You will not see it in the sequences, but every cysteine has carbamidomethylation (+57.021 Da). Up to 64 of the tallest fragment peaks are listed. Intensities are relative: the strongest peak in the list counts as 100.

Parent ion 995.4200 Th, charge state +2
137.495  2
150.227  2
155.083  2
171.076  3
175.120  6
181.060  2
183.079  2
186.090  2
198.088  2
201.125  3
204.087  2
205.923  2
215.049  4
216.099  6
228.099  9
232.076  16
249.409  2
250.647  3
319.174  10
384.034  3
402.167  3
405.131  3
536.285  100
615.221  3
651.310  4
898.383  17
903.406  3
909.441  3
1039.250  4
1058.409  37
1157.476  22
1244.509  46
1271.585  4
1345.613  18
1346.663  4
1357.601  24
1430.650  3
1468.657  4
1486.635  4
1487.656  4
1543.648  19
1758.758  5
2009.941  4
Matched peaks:
| m/z | ion |
|---|---|
| 175.120 | y_1+ |
| 198.088 | int SQ-H2O |
| 201.125 | int LS |
| 216.099 | int SQ |
| 232.076 | b_2+ |
| 402.167 | int SQGE |
| 536.285 | y_4+ |
| 615.221 | b_6-H2O+ |
| 651.310 | y_5+ |
| 898.383 | y_7+ |
| 1058.409 | y_8+ |
| 1157.476 | y_9+ |
| 1244.509 | y_10+ |
| 1357.601 | y_11+ |
| 1486.635 | y_12+ |
| 1543.648 | y_13+ |
| 1758.758 | y_15+ |
Top hit: ACSQGELSVCSCDPYTR
How sure: 90%
Also possible: none close
Modifications: only the fixed ones; Molecular formula: C78H124N24O31S3; Monoisotopic mass: 1988.8026 Da; Precursor error: +11.5 ppm; Bond coverage: 11 of 16; From protein: Protein Wnt-2b (WNT2B, Q93097); Position in protein: 157-173; Species: Homo sapiens; Neutral mass: 1988.825 Da; Order not shown by the fragments: A1-C2, S3-Q4, S11-C12, P14-T16

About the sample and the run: The sample material stems from Homo sapiens. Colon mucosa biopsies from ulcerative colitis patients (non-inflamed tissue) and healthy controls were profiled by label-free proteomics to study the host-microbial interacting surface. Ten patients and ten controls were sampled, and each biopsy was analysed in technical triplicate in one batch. Conditions of this sample: material: colon mucosa biopsy (sigmoid); clinical group: healthy control; method: nanoLC C18, Q Exactive Plus, positive DDA, label-free. The digestion used trypsin. The experiment used HCD for fragmentation.